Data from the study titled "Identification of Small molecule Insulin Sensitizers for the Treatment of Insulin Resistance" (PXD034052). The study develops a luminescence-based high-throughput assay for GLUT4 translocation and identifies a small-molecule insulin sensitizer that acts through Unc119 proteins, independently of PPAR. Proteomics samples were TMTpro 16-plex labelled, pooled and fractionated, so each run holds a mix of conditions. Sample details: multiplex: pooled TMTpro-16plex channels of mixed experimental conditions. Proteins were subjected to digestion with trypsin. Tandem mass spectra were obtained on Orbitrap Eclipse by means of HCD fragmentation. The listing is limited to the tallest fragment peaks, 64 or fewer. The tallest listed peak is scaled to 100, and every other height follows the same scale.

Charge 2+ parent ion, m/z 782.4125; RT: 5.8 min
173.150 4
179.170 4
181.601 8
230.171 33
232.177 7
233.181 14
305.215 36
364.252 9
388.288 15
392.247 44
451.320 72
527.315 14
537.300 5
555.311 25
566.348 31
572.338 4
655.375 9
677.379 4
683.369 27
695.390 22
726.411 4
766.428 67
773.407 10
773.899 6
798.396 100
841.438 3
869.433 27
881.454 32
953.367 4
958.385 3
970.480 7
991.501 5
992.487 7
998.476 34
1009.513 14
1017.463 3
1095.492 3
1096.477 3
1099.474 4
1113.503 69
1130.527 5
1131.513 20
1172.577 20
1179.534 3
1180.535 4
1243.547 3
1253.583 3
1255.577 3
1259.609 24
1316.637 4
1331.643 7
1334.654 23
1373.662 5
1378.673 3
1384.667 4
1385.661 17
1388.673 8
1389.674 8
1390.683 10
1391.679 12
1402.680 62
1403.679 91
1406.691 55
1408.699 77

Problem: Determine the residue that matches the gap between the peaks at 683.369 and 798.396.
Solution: The residue mass of aspartate (D) is 115.027, which matches the gap of 115.027.

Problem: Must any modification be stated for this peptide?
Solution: Yes. Modification entry: a TMTpro tag on the N-terminus and a TMTpro tag on K8.

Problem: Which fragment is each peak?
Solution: 798.40 = b4, 451.32 = y1, 1113.50 = b7, 766.43 = y4, 392.25 = b1, 305.22 = intact tag, 998.48 = b6, 881.45 = y5, 566.35 = y2, 683.37 = b3, 869.43 = b5, 555.31 = b2, 695.39 = y3, 1172.58 = y7, 1009.51 = y6, 527.32 = a2, 773.41 = parent-H2O++, 364.25 = a1, 655.38 = a3, 970.48 = a6, 992.49 = y6-NH3, 773.90 = parent-NH3++, 537.30 = b2-H2O, 991.50 = y6-H2O, 677.38 = y3-H2O, 1095.49 = b7-H2O, 841.44 = a5, 1096.48 = b7-NH3

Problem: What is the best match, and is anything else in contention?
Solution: (tmtpro)-SYQDAEDK(tmtpro)
Estimated probability: 99%

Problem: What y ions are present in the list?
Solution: y1, y2, y3, y4, y5, y6 and y7.